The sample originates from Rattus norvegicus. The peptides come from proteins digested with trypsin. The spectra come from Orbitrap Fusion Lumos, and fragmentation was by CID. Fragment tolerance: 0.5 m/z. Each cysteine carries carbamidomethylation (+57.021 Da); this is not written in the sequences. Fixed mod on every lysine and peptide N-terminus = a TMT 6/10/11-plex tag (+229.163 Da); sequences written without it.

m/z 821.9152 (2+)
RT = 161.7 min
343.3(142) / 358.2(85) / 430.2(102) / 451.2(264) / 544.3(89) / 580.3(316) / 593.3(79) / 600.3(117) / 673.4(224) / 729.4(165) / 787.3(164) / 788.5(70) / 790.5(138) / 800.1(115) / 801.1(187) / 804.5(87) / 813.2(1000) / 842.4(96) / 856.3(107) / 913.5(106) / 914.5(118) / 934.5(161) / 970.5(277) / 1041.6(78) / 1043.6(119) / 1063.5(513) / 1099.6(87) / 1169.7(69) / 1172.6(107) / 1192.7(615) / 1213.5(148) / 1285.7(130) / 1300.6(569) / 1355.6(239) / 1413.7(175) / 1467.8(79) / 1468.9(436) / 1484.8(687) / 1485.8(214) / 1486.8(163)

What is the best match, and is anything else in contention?
LSNENFEEYLR 99%

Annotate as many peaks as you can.
y3: 451.2
y4: 580.3
y6: 856.3
y7: 970.5
y8: 1099.6
y9: 1213.5
y10: 1300.6
b1: 343.3
b2: 430.2
b3: 544.3
b4: 673.4
b5: 787.3
b6: 934.5
b7: 1063.5
b8: 1192.7
b9: 1355.6
b10: 1468.9
parent-H2O^2: 813.2
b5 M+1: 788.5

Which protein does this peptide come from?
Retinol-binding protein 1 (Rbp1, P02696), residues 12 to 22.

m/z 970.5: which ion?
m/z 970.5 is y7: the last 7 residues (NFEEYLR), charge 1+.

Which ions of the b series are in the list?
b1, b2, b3, b4, b5, b6, b7, b8, b9 and b10.

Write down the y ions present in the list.
y3, y4, y6, y7, y8, y9 and y10.